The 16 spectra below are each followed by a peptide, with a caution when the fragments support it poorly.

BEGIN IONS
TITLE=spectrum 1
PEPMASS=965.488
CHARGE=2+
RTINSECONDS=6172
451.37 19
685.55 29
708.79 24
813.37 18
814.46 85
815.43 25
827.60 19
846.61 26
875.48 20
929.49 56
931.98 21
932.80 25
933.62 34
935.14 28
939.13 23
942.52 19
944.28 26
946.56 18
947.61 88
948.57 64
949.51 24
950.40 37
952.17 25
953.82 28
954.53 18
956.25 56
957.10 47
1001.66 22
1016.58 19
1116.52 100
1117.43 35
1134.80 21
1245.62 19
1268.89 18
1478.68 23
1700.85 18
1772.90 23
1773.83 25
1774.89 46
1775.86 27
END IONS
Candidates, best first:
* (+304.21)-FSNSSSSN(+0.98)EFSK(+304.21) - firm, 99%
Molecular formula: C71[13C]14H130N16[15N]4O30
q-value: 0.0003
Organism: Homo sapiens
Fragment ions: 451.37 y1 | 685.55 y3 | 814.46 y4 | 815.43 y4 iso1 | 827.60 b5 | 929.49 y5 | 956.25 prec-H2O++ | 1016.58 y6 | 1116.52 b8 | 1117.43 b8 iso1 | 1245.62 b9 | 1478.68 y11

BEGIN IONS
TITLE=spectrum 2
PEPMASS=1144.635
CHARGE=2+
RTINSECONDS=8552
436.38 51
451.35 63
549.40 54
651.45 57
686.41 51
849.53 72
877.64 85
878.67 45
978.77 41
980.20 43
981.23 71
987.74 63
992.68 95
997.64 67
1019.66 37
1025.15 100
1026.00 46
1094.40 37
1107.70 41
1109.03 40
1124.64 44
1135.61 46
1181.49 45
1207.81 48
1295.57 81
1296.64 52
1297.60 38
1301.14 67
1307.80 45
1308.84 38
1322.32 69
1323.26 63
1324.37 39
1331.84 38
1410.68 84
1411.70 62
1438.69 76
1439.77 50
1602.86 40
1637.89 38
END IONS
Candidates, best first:
* (+304.21)-MLHYMTVDDLLSLK(+304.21) with an M+1 precursor - firm, 99%
Molecular formula: C91[13C]14H173N19[15N]4O28S2
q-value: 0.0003
Organism: Homo sapiens
Fragment ions: 436.38 b1 | 451.35 y1 | 549.40 b2 | 651.45 y3 | 686.41 b3 | 849.53 b4 | 877.64 y5 | 878.67 y5 iso1 | 992.68 y6 | 1107.70 y7 | 1295.57 b8 | 1296.64 b8 iso1 | 1307.80 y9 | 1308.84 y9 iso1 | 1410.68 b9 | 1411.70 b9 iso1 | 1438.69 y10 | 1439.77 y10 iso1

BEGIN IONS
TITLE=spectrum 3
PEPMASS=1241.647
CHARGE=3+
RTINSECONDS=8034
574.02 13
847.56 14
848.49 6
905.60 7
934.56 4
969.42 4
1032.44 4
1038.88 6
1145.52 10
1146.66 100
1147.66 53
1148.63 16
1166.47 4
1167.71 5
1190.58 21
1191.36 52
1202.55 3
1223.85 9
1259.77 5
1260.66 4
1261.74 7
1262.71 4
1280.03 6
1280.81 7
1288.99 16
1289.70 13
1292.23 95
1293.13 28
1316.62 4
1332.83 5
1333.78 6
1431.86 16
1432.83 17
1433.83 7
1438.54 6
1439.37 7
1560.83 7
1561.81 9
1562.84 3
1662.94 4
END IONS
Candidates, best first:
* (+304.21)-VLSSTINN(+0.98)QAVETDEGIEEEIPDSPGIEK(+304.21) - speculative, 30%
* (+304.21)-VLSSTIN(+0.98)NQAVETDEGIEEEIPDSPGIEK(+304.21) - speculative, 25%
* (+304.21)-VLSSTINNQAVETDEGIEEEIPDSPGIEK(+304.21) with an M+1 precursor - speculative, 20%
* (+304.21)-VLSSTINNQ(+0.98)AVETDEGIEEEIPDSPGIEK(+304.21) - speculative, 10%
A deamidated peptide is hard to tell from a heavier isotope of the unmodified one.
Organism: Homo sapiens
Fragment ions (first sequence): 574.02 y8++ | 847.56 y5 | 848.49 y5 iso1 | 905.60 b6 | 934.56 y6 | 1146.66 y8 | 1147.66 y8 iso1 | 1223.85 b20-H2O++ | 1259.77 y9 | 1260.66 y9 iso1 | 1288.99 b21++ | 1333.78 b10 | 1432.83 b11 | 1433.83 b11 iso1 | 1561.81 b12 | 1562.84 b12 iso1 | 1662.94 b13

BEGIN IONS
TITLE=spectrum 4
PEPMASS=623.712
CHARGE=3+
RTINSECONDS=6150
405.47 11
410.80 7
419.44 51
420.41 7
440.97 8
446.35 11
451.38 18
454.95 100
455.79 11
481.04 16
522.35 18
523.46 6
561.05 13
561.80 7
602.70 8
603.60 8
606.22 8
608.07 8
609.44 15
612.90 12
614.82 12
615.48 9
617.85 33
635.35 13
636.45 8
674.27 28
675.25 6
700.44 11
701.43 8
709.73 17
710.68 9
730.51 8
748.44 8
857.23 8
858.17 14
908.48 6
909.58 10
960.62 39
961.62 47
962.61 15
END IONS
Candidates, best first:
* (+304.21)-LPAN(+0.98)HAPDILAK(+304.21) - fair, 80%
* (+304.21)-LPANHAPDILAK(+304.21) with an M+1 precursor - speculative, 10%
A deamidated peptide is hard to tell from a heavier isotope of the unmodified one.
Organism: Homo sapiens
Fragment ions (first sequence): 446.35 b6-H2O++ or y10-H2O+++ | 451.38 y1 | 454.95 b6++ | 481.04 y6++ | 522.35 y2 | 523.46 y2 iso1 | 635.35 y3 | 674.27 b10++ | 730.51 y4-H2O | 748.44 y4 | 909.58 b6 | 960.62 y6

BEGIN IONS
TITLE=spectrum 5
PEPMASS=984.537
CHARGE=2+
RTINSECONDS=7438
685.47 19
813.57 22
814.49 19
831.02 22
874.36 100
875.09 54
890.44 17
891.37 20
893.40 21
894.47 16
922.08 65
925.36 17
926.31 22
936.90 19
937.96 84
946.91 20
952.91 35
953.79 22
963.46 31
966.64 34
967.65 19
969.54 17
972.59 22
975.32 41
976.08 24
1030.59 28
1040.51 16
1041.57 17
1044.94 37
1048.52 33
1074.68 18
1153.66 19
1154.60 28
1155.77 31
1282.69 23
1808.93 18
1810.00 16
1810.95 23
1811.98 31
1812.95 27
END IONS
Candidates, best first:
* (+304.21)-MNQSQFIQ(+0.98)FSK(+304.21) with an M+1 precursor - speculative, 20%
* (+304.21)-MN(+0.98)QSQFIQFSK(+304.21) with an M+1 precursor - speculative, 20%
Fragment ions (first sequence): 685.47 y3 | 893.40 b5 | 975.32 prec-H2O++ | 1040.51 b6 | 1074.68 y6 | 1153.66 b7 | 1282.69 b8

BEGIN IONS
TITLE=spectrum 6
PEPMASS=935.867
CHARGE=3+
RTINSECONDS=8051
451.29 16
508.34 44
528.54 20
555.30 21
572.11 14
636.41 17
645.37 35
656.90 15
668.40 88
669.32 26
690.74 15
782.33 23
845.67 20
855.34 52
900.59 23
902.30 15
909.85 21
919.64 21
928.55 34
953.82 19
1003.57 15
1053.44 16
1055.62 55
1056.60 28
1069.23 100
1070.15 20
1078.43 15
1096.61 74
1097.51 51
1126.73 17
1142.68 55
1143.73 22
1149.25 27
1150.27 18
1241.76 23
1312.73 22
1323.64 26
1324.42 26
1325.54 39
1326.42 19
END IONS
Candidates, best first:
* (+304.21)-SYLPYPAPEGIAVSPLSLHGK(+304.21) with an M+1 precursor - firm, 99%
Molecular formula: C119[13C]14H208N26[15N]4O35
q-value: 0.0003
Organism: Homo sapiens
Fragment ions: 451.29 y1 | 508.34 y2 | 528.54 y7++ | 555.30 b2 | 572.11 y8++ | 645.37 y3 | 656.90 y10++ | 668.40 b3 | 669.32 b3 iso1 | 690.74 b10++ | 782.33 b12++ | 855.34 y14++ | 928.55 b5 | 1055.62 y7 | 1056.60 y7 iso1 | 1069.23 y18++ | 1096.61 b7 | 1097.51 b7 iso1 | 1142.68 y8 | 1143.73 y8 iso1 | 1149.25 b19++ | 1241.76 y9 | 1312.73 y10

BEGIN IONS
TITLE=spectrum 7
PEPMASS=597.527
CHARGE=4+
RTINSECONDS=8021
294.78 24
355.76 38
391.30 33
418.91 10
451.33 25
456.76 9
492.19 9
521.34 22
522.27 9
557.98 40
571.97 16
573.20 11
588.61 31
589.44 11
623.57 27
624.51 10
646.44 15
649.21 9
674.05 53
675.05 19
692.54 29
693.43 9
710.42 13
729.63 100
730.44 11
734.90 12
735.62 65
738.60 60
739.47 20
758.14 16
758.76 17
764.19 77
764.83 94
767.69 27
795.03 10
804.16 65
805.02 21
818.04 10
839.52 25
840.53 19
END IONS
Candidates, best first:
* PSQMEHAMETMMFTFHK(+304.21) - firm, 99%
Molecular formula: C98[13C]7H160N24[15N]2O29S4
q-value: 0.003
Organism: Homo sapiens
Fragment ions: 294.78 y2++ | 355.76 b6++ | 391.30 b7++ | 418.91 y4++ | 451.33 y1 | 456.76 b8++ | 521.34 b9++ | 557.98 y6++ | 571.97 b10++ | 588.61 y2 | 589.44 y2 iso1 | 623.57 y7++ | 674.05 y8++ | 692.54 y14+++ or b6-H2O | 710.42 b6 | 735.62 y3 | 738.60 y9++ | 764.19 y16+++ | 804.16 y10++ | 818.04 b14-H2O++ | 839.52 y11++

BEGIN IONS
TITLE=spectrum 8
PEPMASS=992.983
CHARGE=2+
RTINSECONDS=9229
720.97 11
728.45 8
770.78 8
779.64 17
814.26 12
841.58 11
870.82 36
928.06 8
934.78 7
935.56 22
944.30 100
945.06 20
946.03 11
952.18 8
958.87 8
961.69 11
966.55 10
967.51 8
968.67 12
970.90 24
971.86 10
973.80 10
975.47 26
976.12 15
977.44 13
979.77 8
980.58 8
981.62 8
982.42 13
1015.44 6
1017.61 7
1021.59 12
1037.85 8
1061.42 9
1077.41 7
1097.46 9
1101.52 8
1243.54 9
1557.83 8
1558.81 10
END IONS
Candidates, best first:
* (+304.21)-FIYLEDGTGSAVS(+79.97)LE - tentative, 50%
* (+304.21)-FIYLEDGTGS(+79.97)AVSLE - speculative, 15%
These differ only in where the modification sits.
Fragment ions (first sequence): 728.45 b3 | 841.58 b4 | 870.82 b14-H3PO4++ | 944.30 prec-H3PO4++ | 1015.44 y10 | 1243.54 b8 | 1557.83 b12 | 1558.81 b12 iso1

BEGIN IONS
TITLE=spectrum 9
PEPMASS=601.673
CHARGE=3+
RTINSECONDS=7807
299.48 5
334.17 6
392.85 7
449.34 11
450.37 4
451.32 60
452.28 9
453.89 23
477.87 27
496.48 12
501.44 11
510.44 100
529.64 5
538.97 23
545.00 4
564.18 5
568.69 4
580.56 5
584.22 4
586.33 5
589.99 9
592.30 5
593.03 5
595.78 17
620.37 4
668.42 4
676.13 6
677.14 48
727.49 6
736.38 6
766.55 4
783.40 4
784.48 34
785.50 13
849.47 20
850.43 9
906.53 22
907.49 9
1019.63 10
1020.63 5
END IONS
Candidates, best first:
* (+304.21)-VC(+57.02)N(+0.98)GIGIGEFK(+304.21) - good, 95%
Molecular formula: C68[13C]14H133N15[15N]4O23S
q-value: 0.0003
Organism: Homo sapiens
Fragment ions: 392.85 y4++ | 449.34 y5++ | 451.32 y1 | 452.28 y1 iso1 | 453.89 b6++ | 477.87 y6++ | 501.44 b7-H2O++ | 510.44 b7++ | 538.97 b8++ | 595.78 prec-H2O+++ | 620.37 y9++ | 677.14 b10++ | 727.49 y3 | 736.38 b4 | 766.55 y4-H2O | 784.48 y4 | 785.50 y4 iso1 | 849.47 b5 | 850.43 b5 iso1 | 906.53 b6 | 907.49 b6 iso1 | 1019.63 b7 | 1020.63 b7 iso1

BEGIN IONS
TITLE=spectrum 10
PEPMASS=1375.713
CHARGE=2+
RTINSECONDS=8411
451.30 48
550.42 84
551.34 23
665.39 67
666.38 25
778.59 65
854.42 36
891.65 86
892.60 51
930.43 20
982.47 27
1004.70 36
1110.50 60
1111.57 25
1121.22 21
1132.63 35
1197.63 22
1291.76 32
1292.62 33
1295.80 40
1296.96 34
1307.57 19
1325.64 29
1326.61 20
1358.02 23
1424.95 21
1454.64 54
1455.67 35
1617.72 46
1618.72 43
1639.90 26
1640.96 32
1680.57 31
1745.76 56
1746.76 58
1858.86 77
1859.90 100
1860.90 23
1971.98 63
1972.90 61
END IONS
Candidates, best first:
* (+304.21)-C(+57.02)EMEQQSQEYQILLDVK(+304.21) with an M+1 precursor - good, 95%
Molecular formula: C106[13C]14H195N25[15N]4O39S2
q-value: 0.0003
Organism: Homo sapiens
Fragment ions: 451.30 y1 | 550.42 y2 | 551.34 y2 iso1 | 665.39 y3 | 666.38 y3 iso1 | 778.59 y4 | 854.42 b4 | 891.65 y5 | 892.60 y5 iso1 | 982.47 b5 | 1004.70 y6 | 1110.50 b6 | 1111.57 b6 iso1 | 1132.63 y7 | 1197.63 b7 | 1295.80 y8 | 1296.96 y8 iso1 | 1307.57 b8-H2O | 1325.64 b8 | 1326.61 b8 iso1 | 1424.95 y9 | 1454.64 b9 | 1455.67 b9 iso1 | 1617.72 b10 | 1618.72 b10 iso1 | 1639.90 y11 | 1640.96 y11 iso1 | 1745.76 b11 | 1746.76 b11 iso1 | 1858.86 b12 | 1859.90 b12 iso1 | 1971.98 b13 | 1972.90 b13 iso1

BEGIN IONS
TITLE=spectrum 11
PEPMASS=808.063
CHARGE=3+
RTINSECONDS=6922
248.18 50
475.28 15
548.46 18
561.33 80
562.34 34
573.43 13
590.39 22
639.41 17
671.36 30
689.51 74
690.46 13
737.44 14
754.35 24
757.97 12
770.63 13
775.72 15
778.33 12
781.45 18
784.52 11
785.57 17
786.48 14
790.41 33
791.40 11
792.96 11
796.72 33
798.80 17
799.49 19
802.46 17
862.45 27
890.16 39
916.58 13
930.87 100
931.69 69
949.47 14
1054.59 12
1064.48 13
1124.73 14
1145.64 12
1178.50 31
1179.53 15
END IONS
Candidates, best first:
* (+304.21)-N(+0.98)GLVINNDVNDFMTEHER - good, 95%
Molecular formula: C96[13C]7H161N27[15N]2O36S
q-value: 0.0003
Organism: Homo sapiens
Fragment ions: 475.28 y7++ | 573.43 b3-NH3 or b8++ | 590.39 b3 | 639.41 y10++ | 671.36 y5 | 689.51 b4 | 690.46 b4 iso1 | 737.44 b11++ | 784.52 b5-H2O | 785.57 b5-NH3 | 916.58 b6 | 949.47 y7 | 1064.48 y8 | 1124.73 b17++ | 1145.64 b8 | 1178.50 y9 | 1179.53 y9 iso1

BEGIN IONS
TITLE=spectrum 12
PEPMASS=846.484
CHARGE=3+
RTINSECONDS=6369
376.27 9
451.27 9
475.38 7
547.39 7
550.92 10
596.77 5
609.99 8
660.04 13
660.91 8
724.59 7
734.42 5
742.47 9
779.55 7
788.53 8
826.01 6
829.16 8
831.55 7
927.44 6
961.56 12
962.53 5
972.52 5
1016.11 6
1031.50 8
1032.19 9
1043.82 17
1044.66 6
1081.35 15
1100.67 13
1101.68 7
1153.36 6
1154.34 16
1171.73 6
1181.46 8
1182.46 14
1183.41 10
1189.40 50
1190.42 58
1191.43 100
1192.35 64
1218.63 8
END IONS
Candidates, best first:
* (+304.21)-AVTSANIQEFAGC(+57.02)K(+304.21)K(+304.21) with an M+1 precursor - firm, 98%
Molecular formula: C93[13C]21H189N23[15N]6O32S
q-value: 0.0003
Organism: Homo sapiens
Fragment ions: 376.27 b1 | 451.27 y1 | 475.38 b2 | 550.92 y4++ | 609.99 b9++ | 660.04 y6++ | 724.59 y7++ | 734.42 b5 | 779.55 y8-H2O++ | 788.53 y8++ | 831.55 b6-NH3 | 961.56 b7 | 962.53 b7 iso1 | 1031.50 y13++ | 1043.82 b14++ or y3 | 1081.35 y14++ | 1100.67 y4 | 1101.68 y4 iso1 | 1171.73 y5 | 1218.63 b9

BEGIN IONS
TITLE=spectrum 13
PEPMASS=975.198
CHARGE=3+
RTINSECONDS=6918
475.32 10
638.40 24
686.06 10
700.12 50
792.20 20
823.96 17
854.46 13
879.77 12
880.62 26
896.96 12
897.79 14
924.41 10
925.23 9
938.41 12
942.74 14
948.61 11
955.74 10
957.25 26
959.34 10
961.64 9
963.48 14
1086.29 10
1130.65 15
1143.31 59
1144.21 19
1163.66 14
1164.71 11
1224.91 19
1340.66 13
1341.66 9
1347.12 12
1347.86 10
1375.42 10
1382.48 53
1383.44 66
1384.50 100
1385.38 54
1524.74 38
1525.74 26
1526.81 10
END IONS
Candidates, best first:
* (+304.21)-GLYPGSSK(+304.21)PSPIYISSYSSPAR with an M+1 precursor - good, 90%
Molecular formula: C121[13C]14H210N28[15N]4O39
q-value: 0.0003
Organism: Homo sapiens
Fragment ions: 475.32 b2 | 638.40 b3 | 700.12 b8++ | 792.20 b10++ | 854.46 y8 | 896.96 b12++ | 1130.65 y10 | 1143.31 y19++ | 1224.91 y20++ | 1340.66 y12 | 1341.66 y12 iso1 | 1524.74 y14 | 1525.74 y14 iso1

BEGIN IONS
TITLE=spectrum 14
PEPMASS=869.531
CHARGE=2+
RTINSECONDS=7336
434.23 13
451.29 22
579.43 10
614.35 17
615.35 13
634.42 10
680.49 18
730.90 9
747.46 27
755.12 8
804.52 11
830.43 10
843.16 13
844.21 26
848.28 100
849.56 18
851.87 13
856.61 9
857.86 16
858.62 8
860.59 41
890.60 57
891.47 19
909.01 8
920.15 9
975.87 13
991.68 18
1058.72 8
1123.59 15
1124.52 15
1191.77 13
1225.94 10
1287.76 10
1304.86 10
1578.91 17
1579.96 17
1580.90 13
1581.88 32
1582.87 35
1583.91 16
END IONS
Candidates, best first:
* (+304.21)-ELSLTPITGAK(+304.21) - firm, 99%
Molecular formula: C66[13C]14H138N14[15N]4O23
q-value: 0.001
Organism: Homo sapiens
Fragment ions: 434.23 b1 | 451.29 y1 | 579.43 y3 | 634.42 b3 | 680.49 y4 | 747.46 b4 | 830.43 b5-H2O | 860.59 prec-H2O++ | 890.60 y6 | 891.47 y6 iso1 | 991.68 y7 | 1058.72 b7 | 1191.77 y9 | 1287.76 b10 | 1304.86 y10

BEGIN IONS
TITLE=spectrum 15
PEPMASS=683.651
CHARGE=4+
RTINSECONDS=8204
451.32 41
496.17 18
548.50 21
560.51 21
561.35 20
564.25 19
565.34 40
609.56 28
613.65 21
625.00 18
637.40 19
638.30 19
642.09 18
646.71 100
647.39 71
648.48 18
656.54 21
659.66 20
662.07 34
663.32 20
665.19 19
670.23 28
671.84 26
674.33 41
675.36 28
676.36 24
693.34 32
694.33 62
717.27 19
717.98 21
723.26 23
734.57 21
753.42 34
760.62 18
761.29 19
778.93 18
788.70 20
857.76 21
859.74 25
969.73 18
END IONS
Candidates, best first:
* (+304.21)-AAVFLALEEQEK(+304.21)VENK(+304.21) with an M+1 precursor - good, 85%
Molecular formula: C105[13C]21H207N23[15N]6O36
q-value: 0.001
Organism: Homo sapiens
Fragment ions: 451.32 y1 | 560.51 b8++ | 565.34 y2 | 625.00 b9++ | 693.34 b4 | 694.33 y3 | 753.42 b11++ | 969.73 b12++

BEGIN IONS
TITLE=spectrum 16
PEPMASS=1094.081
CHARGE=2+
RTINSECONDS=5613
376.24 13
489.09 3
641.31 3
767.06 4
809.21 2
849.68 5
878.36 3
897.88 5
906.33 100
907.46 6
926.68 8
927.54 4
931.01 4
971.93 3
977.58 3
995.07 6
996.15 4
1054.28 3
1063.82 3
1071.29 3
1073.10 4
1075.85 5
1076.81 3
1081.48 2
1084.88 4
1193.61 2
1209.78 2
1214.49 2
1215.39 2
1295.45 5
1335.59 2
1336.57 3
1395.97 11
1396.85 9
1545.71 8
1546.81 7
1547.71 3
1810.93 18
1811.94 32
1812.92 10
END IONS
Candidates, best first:
* (+304.21)-APPAPLAASEVTNSNSAER with an M+1 precursor - good, 90%
Molecular formula: C86[13C]7H153N25[15N]2O33
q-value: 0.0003
Organism: Homo sapiens
Fragment ions: 376.24 b1 | 641.31 b4 | 809.21 y16++ | 878.36 y8 | 906.33 y18++ | 977.58 y9 | 1193.61 y11 | 1209.78 b10 | 1335.59 y13 | 1545.71 y15 | 1546.81 y15 iso1 | 1810.93 y18 | 1811.94 b16 | 1812.92 b16 iso1

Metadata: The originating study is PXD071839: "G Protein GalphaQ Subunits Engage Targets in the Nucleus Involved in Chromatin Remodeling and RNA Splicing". The sample under study is from Homo sapiens. Proximity labeling screen to identify signaling partners of the G protein alpha subunit Galphaq in HEK293A cells using TurboID fused to wild-type or constitutively active (Q209L) Galphaq, with a plasma membrane-targeted TurboID-CaaX as a non-specific control, each in triplicate. Biotinylated proteins were captured by streptavidin and quantified by TMT10plex multiplexed LC-MS/MS. Recorded for this sample: strain: HEK293A; material: cells; extract: streptavidin pulldown of biotinylated proteins; multiplexed conditions: Galphaq(Q209L)-TurboID, Galphaq(wild type)-TurboID, TurboID-CaaX control. The peptides result from digestion with trypsin. The instrument was Orbitrap Fusion, and the fragmentation method was CID. The fragment scans are low resolution (about ±0.5 m/z).